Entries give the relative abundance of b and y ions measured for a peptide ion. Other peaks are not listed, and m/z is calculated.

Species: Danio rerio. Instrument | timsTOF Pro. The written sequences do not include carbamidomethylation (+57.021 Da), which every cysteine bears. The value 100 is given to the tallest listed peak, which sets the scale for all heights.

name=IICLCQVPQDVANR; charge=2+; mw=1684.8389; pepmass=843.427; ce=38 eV
#m/z (Th)	abundance	Annotation
360.199	69	y3
387.206	59	b3
459.267	28	y4
500.290	30	b4
574.294	93	y5
660.321	17	b5
702.353	31	y6
788.379	28	b6
799.406	100	y7
887.448	94	b7
898.474	55	y8
1026.533	13	y9
1186.563	30	y10
1299.647	31	y11
1397.692	44	b12

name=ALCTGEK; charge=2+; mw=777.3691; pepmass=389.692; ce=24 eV
#m/z (Th)	abundance	Annotation
276.155	11	y2
333.177	34	y3
345.159	6	b3
434.225	41	y4
503.228	2	b5
594.255	100	y5
632.271	4	b6
707.339	16	y6

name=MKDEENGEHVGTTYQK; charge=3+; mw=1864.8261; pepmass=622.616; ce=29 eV
#m/z (Th)	abundance	Annotation
375.170	17	b3
467.243	70	y8++
535.714	97	b9++
617.297	61	y11++
633.255	44	b5
640.330	42	y5
681.818	72	y12++
697.352	100	y6
746.339	14	y13++
747.298	41	b6
803.853	25	y14++
867.900	37	y15++

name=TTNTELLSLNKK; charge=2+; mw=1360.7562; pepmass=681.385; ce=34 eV
#m/z (Th)	abundance	Annotation
275.208	23	y2
389.251	67	y3
418.193	44	b4
502.335	17	y4
547.236	35	b5
589.367	98	y5
660.320	23	b6
702.451	100	y6
815.535	17	y7
944.578	37	y8
1045.625	65	y9
1159.668	17	y10

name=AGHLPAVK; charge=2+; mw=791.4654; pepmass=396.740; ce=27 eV
#m/z (Th)	abundance	Annotation
246.181	27	y2
266.125	34	b3
317.218	60	y3
379.209	100	b4
414.271	33	y4
476.262	32	b5
527.355	52	y5
547.299	56	b6
646.367	15	b7
664.414	29	y6

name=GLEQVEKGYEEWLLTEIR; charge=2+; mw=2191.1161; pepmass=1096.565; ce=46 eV
#m/z (Th)	abundance	Annotation
288.203	73	y2
300.155	100	b3
417.246	18	y3
428.214	86	b4
518.293	61	y4
527.282	21	b5
631.377	36	y5
656.325	16	b6
784.420	73	b7
841.441	66	b8
930.541	57	y7
1059.583	36	y8

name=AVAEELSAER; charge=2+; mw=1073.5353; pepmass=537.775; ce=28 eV
#m/z (Th)	abundance	Annotation
242.150	14	b3
304.162	18	y2
371.193	19	b4
375.199	32	y3
462.231	65	y4
500.235	14	b5
575.315	90	y5
613.319	11	b6
704.357	100	y6
771.388	3	b8
833.400	18	y7
904.437	18	y8
1003.505	7	y9

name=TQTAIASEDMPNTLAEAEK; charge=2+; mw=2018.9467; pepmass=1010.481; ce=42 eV
#m/z (Th)	abundance	Annotation
230.114	32	b2
276.155	43	y2
331.161	45	b3
347.193	54	y3
402.198	100	b4
476.235	36	y4
515.282	57	b5
547.272	30	y5
586.320	38	b6
660.356	17	y6
673.352	31	b7
761.404	18	y7
802.394	16	b8
875.447	35	y8
917.421	36	b9
972.500	28	y9
1048.462	17	b10
1103.540	7	y10
1218.567	15	y11
1259.557	17	b12
1347.610	23	y12
1360.605	15	b13
1434.642	13	y13
1473.689	16	b14
1505.679	10	y14

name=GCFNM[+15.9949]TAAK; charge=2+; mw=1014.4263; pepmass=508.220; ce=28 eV
#m/z (Th)	abundance	Annotation
218.059	36	b2
289.187	29	y3
390.235	21	y4
537.270	39	y5
651.313	21	y6
798.381	100	y7

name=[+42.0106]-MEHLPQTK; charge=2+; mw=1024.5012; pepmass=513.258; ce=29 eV
#m/z (Th)	abundance	Annotation
248.160	51	y2
440.160	54	b3
473.272	100	y4
553.244	46	b4
586.356	74	y5
650.297	35	b5
723.415	40	y6
778.355	56	b6

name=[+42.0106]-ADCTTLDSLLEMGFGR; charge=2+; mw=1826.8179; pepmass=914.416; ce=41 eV
#m/z (Th)	abundance	Annotation
229.082	54	b2
232.140	28	y2
379.209	23	y3
389.113	45	b3
436.230	100	y4
490.160	26	b4
567.271	73	y5
591.208	6	b5
696.313	47	y6
704.292	64	b6
809.397	52	y7
819.319	17	b7
906.351	11	b8
922.482	13	y8
1009.514	28	y9
1019.435	6	b9
1124.541	41	y10
1132.519	13	b10
1237.625	12	y11
1338.672	11	y12

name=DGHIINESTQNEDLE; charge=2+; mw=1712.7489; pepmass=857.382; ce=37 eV
#m/z (Th)	abundance	Annotation
261.145	31	y2
310.115	46	b3
376.171	21	y3
423.199	100	b4
505.214	15	y4
536.283	80	b5
619.257	69	y5
650.326	21	b6
747.316	48	y6
779.368	48	b7
848.363	10	y7
866.400	68	b8
935.395	10	y8
967.448	8	b9
1095.506	8	b10
1209.549	15	b11
1338.592	7	b12
1404.649	27	y12
1453.619	7	b13